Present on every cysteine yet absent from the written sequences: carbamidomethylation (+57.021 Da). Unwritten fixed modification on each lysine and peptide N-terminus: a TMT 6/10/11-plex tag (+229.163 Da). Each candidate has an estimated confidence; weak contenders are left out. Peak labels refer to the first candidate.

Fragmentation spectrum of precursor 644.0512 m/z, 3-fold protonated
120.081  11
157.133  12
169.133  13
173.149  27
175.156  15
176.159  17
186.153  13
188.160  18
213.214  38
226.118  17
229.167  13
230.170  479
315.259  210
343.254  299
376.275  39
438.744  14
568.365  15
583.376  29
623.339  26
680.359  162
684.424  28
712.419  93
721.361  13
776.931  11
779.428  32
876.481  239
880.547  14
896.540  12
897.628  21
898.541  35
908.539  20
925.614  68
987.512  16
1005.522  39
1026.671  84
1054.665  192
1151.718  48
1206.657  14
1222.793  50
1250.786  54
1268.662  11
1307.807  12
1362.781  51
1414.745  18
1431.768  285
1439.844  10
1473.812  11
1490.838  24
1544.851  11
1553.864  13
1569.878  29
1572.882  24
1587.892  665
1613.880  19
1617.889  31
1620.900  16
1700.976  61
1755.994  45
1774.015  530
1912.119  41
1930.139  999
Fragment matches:
m/z 1930.14: precursor
m/z 1587.89: y10
m/z 230.17: tag ion
m/z 343.25: b1
m/z 876.48: y6
m/z 315.26: a1
m/z 1054.67: b5
m/z 680.36: y4
m/z 712.42: internal PQKE
m/z 1026.67: a5
m/z 1250.79: b7
m/z 1362.78: y8
m/z 1222.79: a7
m/z 1151.72: b6
m/z 376.28: y1
m/z 1005.52: y7
m/z 779.43: y5
m/z 583.38: internal PQK
m/z 1569.88: y10-H2O
m/z 623.34: y3
m/z 1490.84: y9
m/z 908.54: internal PQKEPV
m/z 226.12: internal PQ
m/z 987.51: y7-H2O
m/z 568.37: b3
m/z 438.74: y6++
m/z 1307.81: b8
m/z 1473.81: y9-NH3
Peptide: LPQKEPVGCSK, 0.99
PTMs: only the fixed ones
Theoretical neutral mass: 1929.1326 Da
Precursor mass error: -0.4 ppm
Share of listed intensity explained: 72%
Protein match: NHS-like protein 3 (NHSL3, Q9P206)
Residues: 796-806
Taxon: Homo sapiens
Measured neutral mass: 1929.132 Da
Residues whose order the peaks leave open: C9-S10

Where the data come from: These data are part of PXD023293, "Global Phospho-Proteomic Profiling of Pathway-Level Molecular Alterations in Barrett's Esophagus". Taxonomy: Homo sapiens. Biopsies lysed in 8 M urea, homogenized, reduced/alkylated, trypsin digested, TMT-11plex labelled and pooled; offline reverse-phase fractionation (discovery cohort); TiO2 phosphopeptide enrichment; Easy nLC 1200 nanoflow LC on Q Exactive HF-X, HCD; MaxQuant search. The sample: material: esophageal biopsy; multiplexed: Barrett's esophagus, paired adjacent normal and non-Barrett's control biopsies. Digestion: trypsin. Tandem mass spectra were obtained on Q Exactive HF-X. Fragments with a clear isotope pattern were recalculated as singly charged ions.